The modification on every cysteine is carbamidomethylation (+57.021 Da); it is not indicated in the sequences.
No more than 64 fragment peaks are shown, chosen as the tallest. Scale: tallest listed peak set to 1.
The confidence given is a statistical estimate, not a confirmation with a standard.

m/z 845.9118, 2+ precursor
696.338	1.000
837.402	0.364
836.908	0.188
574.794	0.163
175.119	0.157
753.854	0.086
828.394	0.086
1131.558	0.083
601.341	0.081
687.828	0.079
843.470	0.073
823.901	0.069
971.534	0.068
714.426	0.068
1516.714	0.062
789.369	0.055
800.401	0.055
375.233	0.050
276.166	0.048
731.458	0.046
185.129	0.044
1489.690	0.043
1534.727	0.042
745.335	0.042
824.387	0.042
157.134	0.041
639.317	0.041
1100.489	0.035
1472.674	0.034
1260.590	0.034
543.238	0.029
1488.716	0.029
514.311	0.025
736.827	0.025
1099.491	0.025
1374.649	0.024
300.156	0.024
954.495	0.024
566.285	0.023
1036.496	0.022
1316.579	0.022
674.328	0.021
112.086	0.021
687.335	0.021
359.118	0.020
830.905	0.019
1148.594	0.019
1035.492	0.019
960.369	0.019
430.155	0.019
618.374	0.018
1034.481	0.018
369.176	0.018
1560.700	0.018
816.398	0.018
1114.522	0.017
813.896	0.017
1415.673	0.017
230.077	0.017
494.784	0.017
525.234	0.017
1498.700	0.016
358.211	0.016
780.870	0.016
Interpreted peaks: imm(R-17) = 112.09; a2 = 157.13; y1 = 175.12; b2 = 185.13; internal DN = 230.08; y2 = 276.17; b3 = 300.16; y3-17 = 358.21; internal DNE = 359.12; y3 = 375.23; internal ADNE = 430.16; y8^2 = 494.78; y4-17 = 514.31; b5-18 = 525.23; b5 = 543.24; y9-17^2 = 566.29; y9^2 = 574.79; y5-17 = 601.34; y5 = 618.37; y10^2 = 639.32; y11-18^2 = 687.34; y11-17^2 = 687.83; y11^2 = 696.34; y6-17 = 714.43; y6 = 731.46; y12-17^2 = 745.34; y12^2 = 753.85; y13-17^2 = 780.87; y13^2 = 789.37; prec-18^2 = 836.91; prec-17^2 = 837.40; y7-17 = 843.47; b8 = 960.37; y8-17 = 971.53; y9-17 = 1131.56; y9 = 1148.59; y10-17 = 1260.59; b11 = 1316.58; y11-17 = 1374.65; b12 = 1415.67; a13 = 1488.72; y12-17 = 1489.69; b13-18 = 1498.70; b13 = 1516.71; y13-17 = 1560.70
Top candidate: LADNECQELSRVTR
Match probability: 99%
Modified residues: only the fixed ones; Theoretical neutral mass: 1689.8104 Da

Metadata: Sample conditions: run type: standard. Fragmentation used: HCD. These are synthetic peptides, not a digest.